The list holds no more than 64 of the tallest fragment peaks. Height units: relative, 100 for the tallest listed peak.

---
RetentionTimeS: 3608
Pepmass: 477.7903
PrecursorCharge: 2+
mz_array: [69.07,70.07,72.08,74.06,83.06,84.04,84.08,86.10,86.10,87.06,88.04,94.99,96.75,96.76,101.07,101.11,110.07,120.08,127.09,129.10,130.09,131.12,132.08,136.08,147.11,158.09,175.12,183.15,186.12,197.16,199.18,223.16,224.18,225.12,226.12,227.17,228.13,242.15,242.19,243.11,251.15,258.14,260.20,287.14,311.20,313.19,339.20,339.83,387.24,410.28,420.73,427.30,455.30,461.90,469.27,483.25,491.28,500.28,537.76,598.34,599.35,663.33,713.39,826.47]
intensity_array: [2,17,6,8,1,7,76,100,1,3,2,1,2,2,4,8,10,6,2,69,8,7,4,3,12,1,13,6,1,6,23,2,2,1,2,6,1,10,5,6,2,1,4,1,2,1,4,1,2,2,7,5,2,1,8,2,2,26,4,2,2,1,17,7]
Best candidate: KLNVPVER
Est. probability: 0.99
Lower-ranked matches: none
Calculated monoisotopic mass: 953.5658 Da | Error: +0.2 ppm | Share of listed intensity explained: 56% | Backbone bonds with an ion: 5 of 7 | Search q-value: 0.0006 | Source protein: Transporter (TRIADDRAFT_27813, B3S1L0) | Observed mass: 953.566 Da | Order not fixed by the main ion series: P5-E7
Fragment assignments:
- y1, 175.12
- y4, 500.28
- y5, 599.35
- y6, 713.39
- y7, 826.47
- b2, 242.19
- b4, 455.30
- y1-NH3, 158.09
- y4-NH3, 483.25
- b2-H2O, 224.18
- b3-NH3, 339.20
- a1, 101.11
- a4, 427.30
- precursor-NH3^2+, 469.27
- immonium P, 70.07
- immonium V, 72.08
- immonium E-H2O, 84.04
- immonium K-NH3, 84.08
- immonium L/I, 86.10
- immonium N, 87.06

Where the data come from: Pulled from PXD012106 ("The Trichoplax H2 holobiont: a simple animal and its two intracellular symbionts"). This sample is of Trichoplax sp. H2 origin. Sample conditions: material: whole animals. For digestion, trypsin was used. The peptide ions were fragmented by HCD; the mass spectrometer was Q Exactive.